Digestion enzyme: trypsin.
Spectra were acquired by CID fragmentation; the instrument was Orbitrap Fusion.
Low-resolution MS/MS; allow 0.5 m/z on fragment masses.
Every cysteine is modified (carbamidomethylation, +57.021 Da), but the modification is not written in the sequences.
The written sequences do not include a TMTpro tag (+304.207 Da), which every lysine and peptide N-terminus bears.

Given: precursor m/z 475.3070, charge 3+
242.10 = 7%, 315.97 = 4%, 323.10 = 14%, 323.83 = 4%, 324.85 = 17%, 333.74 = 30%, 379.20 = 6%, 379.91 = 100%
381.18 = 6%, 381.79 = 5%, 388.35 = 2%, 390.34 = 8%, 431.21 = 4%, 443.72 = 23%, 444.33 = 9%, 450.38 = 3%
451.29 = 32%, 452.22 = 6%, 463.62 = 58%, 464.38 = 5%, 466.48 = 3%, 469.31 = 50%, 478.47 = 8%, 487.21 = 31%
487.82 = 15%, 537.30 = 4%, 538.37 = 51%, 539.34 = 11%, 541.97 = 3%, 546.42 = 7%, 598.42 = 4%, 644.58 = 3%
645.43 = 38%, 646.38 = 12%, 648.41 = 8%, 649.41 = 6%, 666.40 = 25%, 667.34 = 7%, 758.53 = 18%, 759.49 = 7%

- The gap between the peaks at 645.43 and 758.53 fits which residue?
  With a residue mass of 113.08, leucine or isoleucine (L/I) matches the gap of 113.10.

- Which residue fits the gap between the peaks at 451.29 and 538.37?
  With a residue mass of 87.03, serine (S) matches the gap of 87.08.

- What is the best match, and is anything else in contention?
  1) IQVLQSK [99%]

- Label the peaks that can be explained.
  333.74 y3++, 379.91 b4++, 443.72 b5++, 451.29 y1, 452.22 y1 isotope, 469.31 parent-H2O+++, 478.47 b6-H2O++, 487.21 b6++, 538.37 y2, 539.34 y2 isotope, 546.42 b2, 645.43 b3, 646.38 b3 isotope, 648.41 y3-H2O, 666.40 y3, 667.34 y3 isotope, 758.53 b4, 759.49 b4 isotope

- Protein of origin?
  Centromere protein F (CENPF, P49454), residues 2569 to 2575; it is shared, with other genes numbering 1.

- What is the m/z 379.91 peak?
  m/z 379.91 is identified as b4++, representing the first 4 residues (IQVL), charge 2+.

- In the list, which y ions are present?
  y1, y2 and y3.

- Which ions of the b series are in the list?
  b2, b3, b4, b5 and b6.